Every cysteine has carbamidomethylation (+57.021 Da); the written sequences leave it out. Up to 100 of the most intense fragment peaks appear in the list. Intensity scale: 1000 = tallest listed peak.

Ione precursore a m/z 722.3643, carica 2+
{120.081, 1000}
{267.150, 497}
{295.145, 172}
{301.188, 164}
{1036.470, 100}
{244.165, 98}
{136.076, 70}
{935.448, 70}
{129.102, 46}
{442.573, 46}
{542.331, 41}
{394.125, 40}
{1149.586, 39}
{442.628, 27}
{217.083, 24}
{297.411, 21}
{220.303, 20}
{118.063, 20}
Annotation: 244.165: y2, 301.188: y3, 542.331: y5, 935.448: y8, 1149.586: y10, 295.145: b2, 129.102: y1-H2O, 267.150: a2, 217.083: int(TD), 394.125: int(DYD), 120.081: imm(F), 136.076: imm(Y)
Best match: FFLTDYDLQGPK, fairly high
Mods: none
Mass error: +4.1 ppm
Bonds covered: 5 of 11
Order taken from the database: L3-T4, D5-D7, L8-Q9, P11-K12

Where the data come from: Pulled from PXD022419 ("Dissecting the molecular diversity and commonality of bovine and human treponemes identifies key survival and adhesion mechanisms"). Conditions of this sample: material: cell pellet. The sample was digested using trypsin. For these measurements the instrument was Q Exactive.